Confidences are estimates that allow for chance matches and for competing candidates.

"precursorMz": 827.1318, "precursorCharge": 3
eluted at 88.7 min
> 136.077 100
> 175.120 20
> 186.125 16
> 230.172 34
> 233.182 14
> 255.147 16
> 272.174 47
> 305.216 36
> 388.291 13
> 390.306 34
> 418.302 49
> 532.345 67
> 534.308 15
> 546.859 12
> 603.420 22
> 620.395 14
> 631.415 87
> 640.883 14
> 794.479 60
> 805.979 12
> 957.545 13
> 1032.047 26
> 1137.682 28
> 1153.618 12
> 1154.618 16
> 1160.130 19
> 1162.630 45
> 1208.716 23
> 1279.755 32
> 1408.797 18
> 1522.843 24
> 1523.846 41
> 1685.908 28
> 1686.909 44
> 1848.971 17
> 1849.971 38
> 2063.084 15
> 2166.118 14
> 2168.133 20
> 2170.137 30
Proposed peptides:
1. (tmtpro)-INVYYNEAAGNK(tmtpro)YVPR, probability 99%
Modified residues: a TMTpro tag on the N-terminus and a TMTpro tag on K12; Elemental formula: C101[13C]14H177N25[15N]4O31; Precursor error: +8.8 ppm; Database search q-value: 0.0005; Protein: Tubulin beta-2A chain (Tubb2a, Q7TMM9); Species: Mus musculus
Fragment annotation: immonium Y (136.077); y1+ (175.120); y3++ (186.125); y2-NH3+ (255.147); y2+ (272.174); tag ion (305.216); a1+ (390.306); b1+ (418.302); b2+ (532.345); y4+ (534.308); a3+ (603.420); b3+ (631.415); b4+ (794.479); b5+ (957.545); y7+ (1137.682); y8+ (1208.716); y9+ (1279.755); y10+ (1408.797); y11+ (1522.843); y11+ 13C (1523.846); y12+ (1685.908); y12+ 13C (1686.909); y13+ (1848.971)

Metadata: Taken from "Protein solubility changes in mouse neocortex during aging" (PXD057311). Taxonomy: Mus musculus. Experimental condition: run type: fraction series; material: neocortex; fraction: basic pH fraction 20. Digestion: trypsin. MS instrument: Orbitrap Exploris 480 | fragmentation: HCD.